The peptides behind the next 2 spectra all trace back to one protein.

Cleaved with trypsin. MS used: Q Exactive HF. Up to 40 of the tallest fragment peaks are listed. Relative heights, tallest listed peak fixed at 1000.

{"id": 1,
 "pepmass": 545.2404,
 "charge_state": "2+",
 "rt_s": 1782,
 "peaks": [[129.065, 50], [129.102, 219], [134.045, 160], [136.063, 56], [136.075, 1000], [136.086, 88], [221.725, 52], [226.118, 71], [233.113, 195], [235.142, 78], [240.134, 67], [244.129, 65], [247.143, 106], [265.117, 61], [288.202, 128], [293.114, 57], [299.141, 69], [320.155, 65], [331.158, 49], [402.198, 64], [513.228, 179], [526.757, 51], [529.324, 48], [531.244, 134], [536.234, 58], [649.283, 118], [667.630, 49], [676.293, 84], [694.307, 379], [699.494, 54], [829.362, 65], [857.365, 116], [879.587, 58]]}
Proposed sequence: ASDKEYYVD [almost certain]
Peaks accounted for: [(136.075, "Y immonium"), (694.307, "b_6"), (233.113, "y_2"), (513.228, "b_5-H2O"), (134.045, "y_1"), (531.244, "b_5"), (857.365, "b_7"), (676.293, "b_6-H2O"), (244.129, "int(DK)"), (402.198, "b_4"), (265.117, "int(EY-CO)"), (536.234, "p-H2O(2+)"), (293.114, "int(EY)"), (331.158, "int(SDK)")]

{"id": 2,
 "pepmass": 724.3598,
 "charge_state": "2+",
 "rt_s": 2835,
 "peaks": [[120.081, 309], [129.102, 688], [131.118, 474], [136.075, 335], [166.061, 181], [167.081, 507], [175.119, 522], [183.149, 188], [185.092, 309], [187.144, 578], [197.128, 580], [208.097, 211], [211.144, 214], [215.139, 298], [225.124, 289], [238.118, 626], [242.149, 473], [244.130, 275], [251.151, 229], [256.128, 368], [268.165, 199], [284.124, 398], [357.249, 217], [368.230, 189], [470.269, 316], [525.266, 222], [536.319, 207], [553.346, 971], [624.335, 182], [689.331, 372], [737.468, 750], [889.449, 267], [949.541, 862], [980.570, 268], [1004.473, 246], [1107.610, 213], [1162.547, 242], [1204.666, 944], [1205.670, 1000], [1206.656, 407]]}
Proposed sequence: ITASADSIWVNDR [almost certain]
Peaks accounted for: [(197.128, "b_2-H2O"), (187.144, "a_2"), (175.119, "y_1"), (689.331, "y_5"), (215.139, "b_2"), (889.449, "y_7"), (1004.473, "y_8"), (1162.547, "y_10"), (268.165, "b_3-H2O")]

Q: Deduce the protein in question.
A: Glycosyl hydrolase, putative (AFUA_2G00680, Q4WIT8, Aspergillus fumigatus).

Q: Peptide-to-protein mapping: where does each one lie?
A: ASDKEYYVD (197-205), ITASADSIWVNDR (327-339).

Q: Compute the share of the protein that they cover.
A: 22 of 375 residues, which is 6%.